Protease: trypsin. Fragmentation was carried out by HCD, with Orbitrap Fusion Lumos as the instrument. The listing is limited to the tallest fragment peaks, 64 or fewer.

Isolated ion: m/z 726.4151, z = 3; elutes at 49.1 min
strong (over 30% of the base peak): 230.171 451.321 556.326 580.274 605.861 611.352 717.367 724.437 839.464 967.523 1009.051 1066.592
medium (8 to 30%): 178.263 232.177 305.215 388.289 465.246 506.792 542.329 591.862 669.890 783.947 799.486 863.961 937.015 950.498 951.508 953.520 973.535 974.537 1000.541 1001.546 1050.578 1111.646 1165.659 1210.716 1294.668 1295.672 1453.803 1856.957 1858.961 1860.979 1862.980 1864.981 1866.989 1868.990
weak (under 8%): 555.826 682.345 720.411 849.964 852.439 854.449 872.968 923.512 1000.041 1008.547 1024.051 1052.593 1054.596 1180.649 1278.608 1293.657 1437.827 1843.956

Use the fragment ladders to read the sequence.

The precursor ion (m/z 726.4151, charge 3+) has a neutral mass of 2176.223 Da.

The y ions, taken from the C-terminus, build up from water plus a proton (19.018):
y1 451.321: +432.303 = K(+304.21)
y2 611.352: +160.031 = C(+57.02)
y3 724.437: +113.085 = L/I
y4 839.464: +115.027 = D
y5 967.523: +128.059 = Q
y6 1066.592: +99.069 = V
y7 1165.659: +99.067 = V
The last y ion falls 1011.57 short of MH+, which corresponds to a gap (residues unknown)

b ions: N-terminus first, starting mass one proton (1.007):
b1 465.246: +464.239 = C(+57.02) with the terminal +304.21
b2 580.274: +115.028 = D
b4 1111.646: +531.372 = possibly K(+304.21) + V
b5 1210.716: +99.070 = V
b7 1453.803: +243.087 = possibly D + Q, or E + N, or G + W
Final b -> MH+ less water: 705.42 = a gap (residues unknown)

Joining the ladders at b 580.274 and y 1165.659: 432.31 = K(+304.21)

The matched sequence, [+304.2071]-C[+57.0215]DK[+304.2071]VVQDLC[+57.0215]K[+304.2071], has a theoretical mass of 2176.217 Da. The masses do not tell L from I, so that choice is not read from the ladders.

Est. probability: 99%
Assigned peaks: whole tag at 305.215, y(1) at 451.321, b(1) at 465.246, b(3)++ at 506.792, b(4)++ at 556.326, b(2) at 580.274, b(5)++ at 605.861, y(2) at 611.352, b(6)++ at 669.890, precursor-H2O+++ at 720.411, y(3) at 724.437, b(8)++ at 783.947, y(8)++ at 799.486, y(4) at 839.464, b(9)++ at 863.961, y(5)-NH3 at 950.498, y(5)-NH3 isotope at 951.508, y(5) at 967.523, y(6) at 1066.592, b(4) at 1111.646, y(7) at 1165.659, b(5) at 1210.716, b(7) at 1453.803